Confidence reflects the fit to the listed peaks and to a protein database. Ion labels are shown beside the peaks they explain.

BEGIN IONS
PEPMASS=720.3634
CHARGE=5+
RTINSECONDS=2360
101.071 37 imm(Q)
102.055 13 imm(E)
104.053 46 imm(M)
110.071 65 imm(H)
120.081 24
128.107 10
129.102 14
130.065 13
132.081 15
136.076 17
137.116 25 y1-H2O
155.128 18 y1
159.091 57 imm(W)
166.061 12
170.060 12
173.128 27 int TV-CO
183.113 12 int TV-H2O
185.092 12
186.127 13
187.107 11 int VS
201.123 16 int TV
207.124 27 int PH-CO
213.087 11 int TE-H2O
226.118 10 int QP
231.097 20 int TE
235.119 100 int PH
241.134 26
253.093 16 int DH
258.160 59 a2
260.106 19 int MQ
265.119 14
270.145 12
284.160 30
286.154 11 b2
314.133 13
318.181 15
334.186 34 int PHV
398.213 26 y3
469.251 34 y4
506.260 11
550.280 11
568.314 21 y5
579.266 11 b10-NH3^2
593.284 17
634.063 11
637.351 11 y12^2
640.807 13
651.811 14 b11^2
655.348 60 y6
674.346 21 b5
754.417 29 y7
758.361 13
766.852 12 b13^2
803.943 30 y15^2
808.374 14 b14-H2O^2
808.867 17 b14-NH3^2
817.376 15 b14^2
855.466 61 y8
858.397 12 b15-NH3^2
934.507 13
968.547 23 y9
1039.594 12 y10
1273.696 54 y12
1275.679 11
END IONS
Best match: WVDHK(+8)PASNMQTETVMQPHVPHAITVSVANEK(+8) - 99%
Error: -0.9 ppm
Intensity explained: 76%
Bonds covered: 16 of 31
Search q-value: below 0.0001
Precursor neutral mass: 3596.781 Da

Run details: The sample originates from Homo sapiens. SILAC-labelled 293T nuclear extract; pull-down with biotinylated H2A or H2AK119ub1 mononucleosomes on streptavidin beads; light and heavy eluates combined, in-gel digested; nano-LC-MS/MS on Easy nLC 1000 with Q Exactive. Conditions of this sample: strain: HEK293T; material: nuclear extract pull-down; extract: mononucleosome pull-down, in-gel digest; bait: H2AK119ub1 mononucleosome and unmodified H2A mononucleosome mixed. The protease used was trypsin. Acquired on Q Exactive with HCD.